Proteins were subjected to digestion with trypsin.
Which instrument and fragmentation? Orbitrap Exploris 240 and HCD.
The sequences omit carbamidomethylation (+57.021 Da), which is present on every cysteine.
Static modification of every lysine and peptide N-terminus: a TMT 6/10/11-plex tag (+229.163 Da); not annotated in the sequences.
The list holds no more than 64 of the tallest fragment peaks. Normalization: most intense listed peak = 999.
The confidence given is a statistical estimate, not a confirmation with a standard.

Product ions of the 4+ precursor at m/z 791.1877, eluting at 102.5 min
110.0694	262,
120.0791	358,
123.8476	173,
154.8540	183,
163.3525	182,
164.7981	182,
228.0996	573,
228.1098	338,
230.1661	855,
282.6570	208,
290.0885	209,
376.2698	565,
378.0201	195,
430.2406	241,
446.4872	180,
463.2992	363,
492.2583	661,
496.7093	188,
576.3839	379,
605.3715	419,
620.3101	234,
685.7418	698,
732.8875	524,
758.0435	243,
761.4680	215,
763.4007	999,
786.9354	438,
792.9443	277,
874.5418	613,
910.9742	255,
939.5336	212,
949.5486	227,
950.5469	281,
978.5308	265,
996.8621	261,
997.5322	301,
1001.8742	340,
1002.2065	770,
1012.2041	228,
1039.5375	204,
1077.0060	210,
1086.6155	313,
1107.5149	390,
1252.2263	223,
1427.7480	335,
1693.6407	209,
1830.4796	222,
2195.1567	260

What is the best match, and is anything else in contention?
FDQCVLDKLGWVRPDLGQLSK
Certainty: secure
Other candidates: none found

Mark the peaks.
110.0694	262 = ?,
120.0791	358 = imm F,
123.8476	173 = ?,
154.8540	183 = ?,
163.3525	182 = ?,
164.7981	182 = ?,
228.0996	573 = ?,
228.1098	338 = ?,
230.1661	855 = whole tag,
282.6570	208 = ?,
290.0885	209 = ?,
376.2698	565 = y1,
378.0201	195 = ?,
430.2406	241 = ?,
446.4872	180 = ?,
463.2992	363 = y2,
492.2583	661 = b2,
496.7093	188 = ?,
576.3839	379 = y3,
605.3715	419 = ?,
620.3101	234 = b3,
685.7418	698 = y14 3+,
732.8875	524 = b8 2+,
758.0435	243 = ?,
761.4680	215 = ?,
763.4007	999 = b15 3+,
786.9354	438 = parent-NH3 4+,
792.9443	277 = y12 2+,
874.5418	613 = y6,
910.9742	255 = b11 2+,
939.5336	212 = ?,
949.5486	227 = ?,
950.5469	281 = ?,
978.5308	265 = ?,
996.8621	261 = ?,
997.5322	301 = ?,
1001.8742	340 = ?,
1002.2065	770 = ?,
1012.2041	228 = ?,
1039.5375	204 = ?,
1077.0060	210 = ?,
1086.6155	313 = y8,
1107.5149	390 = b7,
1252.2263	223 = ?,
1427.7480	335 = ?,
1693.6407	209 = ?,
1830.4796	222 = ?,
2195.1567	260 = ?